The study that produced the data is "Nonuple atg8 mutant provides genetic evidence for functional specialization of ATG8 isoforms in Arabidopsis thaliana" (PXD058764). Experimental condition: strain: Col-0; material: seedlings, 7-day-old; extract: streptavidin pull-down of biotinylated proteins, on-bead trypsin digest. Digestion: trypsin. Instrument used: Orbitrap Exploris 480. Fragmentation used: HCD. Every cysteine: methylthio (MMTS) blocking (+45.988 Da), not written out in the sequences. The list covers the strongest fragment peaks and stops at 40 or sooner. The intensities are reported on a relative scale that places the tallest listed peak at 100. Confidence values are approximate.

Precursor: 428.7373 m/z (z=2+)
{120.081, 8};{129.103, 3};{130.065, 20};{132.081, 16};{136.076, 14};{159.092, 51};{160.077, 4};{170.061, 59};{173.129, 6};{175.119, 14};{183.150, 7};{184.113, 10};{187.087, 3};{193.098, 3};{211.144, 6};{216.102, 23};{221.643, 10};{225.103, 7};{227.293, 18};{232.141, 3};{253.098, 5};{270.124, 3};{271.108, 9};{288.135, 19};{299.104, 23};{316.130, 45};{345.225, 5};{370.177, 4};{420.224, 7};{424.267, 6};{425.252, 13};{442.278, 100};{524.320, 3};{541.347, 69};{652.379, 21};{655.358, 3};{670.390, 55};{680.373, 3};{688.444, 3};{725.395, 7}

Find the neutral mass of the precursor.
It is 855.460 Da, since (m/z − 1.00728) × 2 gives that value.

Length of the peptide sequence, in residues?
It has 7 residues.

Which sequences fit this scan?
WEVPLGR
Match confidence: secure, 99%

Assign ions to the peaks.
159.092 imm. W; 175.119 y1; 183.150 internal PL-CO; 211.144 internal PL; 221.643 y4^2; 232.141 y2; 288.135 a2; 316.130 b2; 345.225 y3; 420.224 precursor-NH3^2; 424.267 y4-H2O; 425.252 y4-NH3; 442.278 y4; 524.320 y5-NH3; 541.347 y5; 652.379 y6-H2O; 670.390 y6

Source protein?
Peroxidase 72 (PER72, Q9FJZ9), residues 148 to 154 (shared; other genes: 6).